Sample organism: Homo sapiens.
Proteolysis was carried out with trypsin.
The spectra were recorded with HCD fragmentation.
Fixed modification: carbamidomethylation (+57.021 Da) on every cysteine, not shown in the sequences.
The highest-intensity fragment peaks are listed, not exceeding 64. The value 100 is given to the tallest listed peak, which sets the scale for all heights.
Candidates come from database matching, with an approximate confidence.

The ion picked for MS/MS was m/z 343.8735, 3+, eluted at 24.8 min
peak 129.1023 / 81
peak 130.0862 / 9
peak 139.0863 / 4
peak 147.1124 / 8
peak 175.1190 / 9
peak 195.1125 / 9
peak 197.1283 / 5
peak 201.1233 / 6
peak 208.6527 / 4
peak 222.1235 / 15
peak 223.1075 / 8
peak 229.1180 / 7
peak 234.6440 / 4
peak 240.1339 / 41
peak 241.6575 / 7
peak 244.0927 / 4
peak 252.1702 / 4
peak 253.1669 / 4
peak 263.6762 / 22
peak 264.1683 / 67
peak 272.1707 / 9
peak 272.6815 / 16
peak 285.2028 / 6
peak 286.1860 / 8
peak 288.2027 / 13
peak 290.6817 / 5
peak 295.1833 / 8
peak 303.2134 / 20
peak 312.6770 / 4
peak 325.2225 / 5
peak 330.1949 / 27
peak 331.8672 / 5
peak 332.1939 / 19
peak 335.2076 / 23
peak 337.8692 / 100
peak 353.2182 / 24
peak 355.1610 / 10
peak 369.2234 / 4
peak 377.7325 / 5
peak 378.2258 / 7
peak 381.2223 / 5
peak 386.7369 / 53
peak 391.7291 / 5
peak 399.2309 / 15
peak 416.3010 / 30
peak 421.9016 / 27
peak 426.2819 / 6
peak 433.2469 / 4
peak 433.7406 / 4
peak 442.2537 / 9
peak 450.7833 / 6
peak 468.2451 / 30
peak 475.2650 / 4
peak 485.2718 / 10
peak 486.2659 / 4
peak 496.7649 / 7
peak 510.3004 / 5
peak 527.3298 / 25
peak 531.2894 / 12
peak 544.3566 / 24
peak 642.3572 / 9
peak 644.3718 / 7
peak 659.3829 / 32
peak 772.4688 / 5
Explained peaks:
  147.1124 y1
  303.2134 y2
  416.3010 y3
  208.6527 y3²⁺
  544.3566 y4
  272.6815 y4²⁺
  659.3829 y5
  330.1949 y5²⁺
  772.4688 y6
  386.7369 y6²⁺
  450.7833 y7²⁺
  442.2537 b7²⁺
  129.1023 y1-H2O
  130.0862 y1-NH3
  285.2028 y2-H2O
  286.1860 y2-NH3
  527.3298 y4-NH3
  264.1683 y4-NH3²⁺
  642.3572 y5-NH3
  377.7325 y6-H2O²⁺
  378.2258 y6-NH3²⁺
  240.1339 b2-H2O
  353.2182 b3-H2O
  468.2451 b4-H2O
  433.2469 b7-H2O²⁺
  433.7406 b7-NH3²⁺
  337.8692 prec-H2O³⁺
  201.1233 internal LD-CO
  229.1180 internal LD
  244.0927 internal DQ
  485.2718 internal KLDQ
Peptide call: EKLDQLRK
Confidence: 0.99
Close rivals: none in contention
Modifications: none
Elemental formula: C44H80N14O14
Mass error: +0.8 ppm
Explained intensity: 70%
Bonds covered: 7 of 7
Organism: Homo sapiens
Order not shown by the fragments: none